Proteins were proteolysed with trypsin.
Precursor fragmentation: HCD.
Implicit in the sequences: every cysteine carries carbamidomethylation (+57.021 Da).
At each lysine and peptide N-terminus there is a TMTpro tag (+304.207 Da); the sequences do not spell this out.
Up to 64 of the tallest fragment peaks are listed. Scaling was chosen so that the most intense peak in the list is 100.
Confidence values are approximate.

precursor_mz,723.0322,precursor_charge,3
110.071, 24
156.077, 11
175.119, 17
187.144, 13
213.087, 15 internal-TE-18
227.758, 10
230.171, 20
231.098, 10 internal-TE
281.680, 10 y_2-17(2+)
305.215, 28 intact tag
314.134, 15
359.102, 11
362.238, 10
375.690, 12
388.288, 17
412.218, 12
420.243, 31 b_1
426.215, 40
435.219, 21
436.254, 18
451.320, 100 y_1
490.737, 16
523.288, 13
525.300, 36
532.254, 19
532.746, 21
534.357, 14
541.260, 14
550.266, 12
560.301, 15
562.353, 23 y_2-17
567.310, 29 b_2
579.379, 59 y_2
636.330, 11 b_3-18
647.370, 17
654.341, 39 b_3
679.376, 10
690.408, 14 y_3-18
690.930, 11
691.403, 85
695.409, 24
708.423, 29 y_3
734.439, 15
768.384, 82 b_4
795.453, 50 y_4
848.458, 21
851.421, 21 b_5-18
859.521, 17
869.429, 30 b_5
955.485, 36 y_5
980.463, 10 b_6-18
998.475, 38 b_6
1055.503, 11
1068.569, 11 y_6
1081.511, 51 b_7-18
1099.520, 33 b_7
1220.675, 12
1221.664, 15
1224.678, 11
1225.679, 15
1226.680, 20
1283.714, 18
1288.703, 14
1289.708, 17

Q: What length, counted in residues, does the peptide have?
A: Number of residues: 13.

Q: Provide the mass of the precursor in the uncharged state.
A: 2166.075 Da, found by subtracting 1.00728 from the m/z and multiplying the difference by 3.

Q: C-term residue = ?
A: K = lysine.

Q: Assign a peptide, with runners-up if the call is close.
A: DFSNTETLCSEQK
Estimated confidence: 99%

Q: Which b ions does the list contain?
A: b1, b2, b3, b4, b5, b6 and b7.

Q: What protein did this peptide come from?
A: Ubiquitin carboxyl-terminal hydrolase 46 (USP46, P62068), residues 214 to 226.

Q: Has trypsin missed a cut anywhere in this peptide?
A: It has none.